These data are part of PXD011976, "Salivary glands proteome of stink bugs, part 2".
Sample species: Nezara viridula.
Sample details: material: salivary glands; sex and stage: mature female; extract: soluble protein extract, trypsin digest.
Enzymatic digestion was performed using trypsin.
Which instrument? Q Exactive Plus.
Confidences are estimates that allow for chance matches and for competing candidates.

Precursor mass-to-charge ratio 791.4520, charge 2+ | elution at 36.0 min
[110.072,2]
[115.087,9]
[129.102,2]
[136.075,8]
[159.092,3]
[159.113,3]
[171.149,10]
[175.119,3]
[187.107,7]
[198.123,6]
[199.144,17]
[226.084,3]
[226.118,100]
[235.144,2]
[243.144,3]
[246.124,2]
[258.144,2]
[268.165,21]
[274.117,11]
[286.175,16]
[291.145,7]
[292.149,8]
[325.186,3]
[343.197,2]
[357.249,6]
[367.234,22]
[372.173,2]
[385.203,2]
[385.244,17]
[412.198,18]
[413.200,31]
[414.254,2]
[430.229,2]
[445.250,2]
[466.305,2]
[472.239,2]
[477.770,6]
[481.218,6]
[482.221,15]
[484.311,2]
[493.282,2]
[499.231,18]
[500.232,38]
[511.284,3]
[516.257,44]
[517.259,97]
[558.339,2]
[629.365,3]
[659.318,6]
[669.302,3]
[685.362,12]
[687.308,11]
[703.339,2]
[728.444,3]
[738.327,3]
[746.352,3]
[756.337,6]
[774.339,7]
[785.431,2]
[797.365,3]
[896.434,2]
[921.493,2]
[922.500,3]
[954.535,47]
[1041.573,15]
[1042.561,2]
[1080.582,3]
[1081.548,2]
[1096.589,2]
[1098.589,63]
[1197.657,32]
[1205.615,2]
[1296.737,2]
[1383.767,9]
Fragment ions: {"1098.589": "y11", "954.535": "y9", "1197.657": "y12", "413.200": "SPEV internal", "367.234": "b4-H2O", "268.165": "b3-H2O", "385.244": "b4", "199.144": "b2", "286.175": "b3", "1041.573": "y10", "171.149": "a2", "1383.767": "y14", "357.249": "a4", "477.770": "y9++", "629.365": "y6", "728.444": "y7", "1080.582": "y11-H2O", "175.119": "y1", "1296.737": "y13", "558.339": "y5", "1081.548": "y11-NH3", "484.311": "b5", "343.197": "SVVG internal", "466.305": "b5-H2O", "445.250": "y4"}
First choice: VVSVVGSPEVALNGVR, secure
Modifications: none
Calculated monoisotopic mass: 1580.8886 Da
Precursor mass error: +0.5 ppm
Explained intensity: 40%
Cleavages seen: 11 of 15
Species: Nezara viridula
Observed mass: 1580.889 Da
Residues whose order the peaks leave open: P8-E9, N13-V15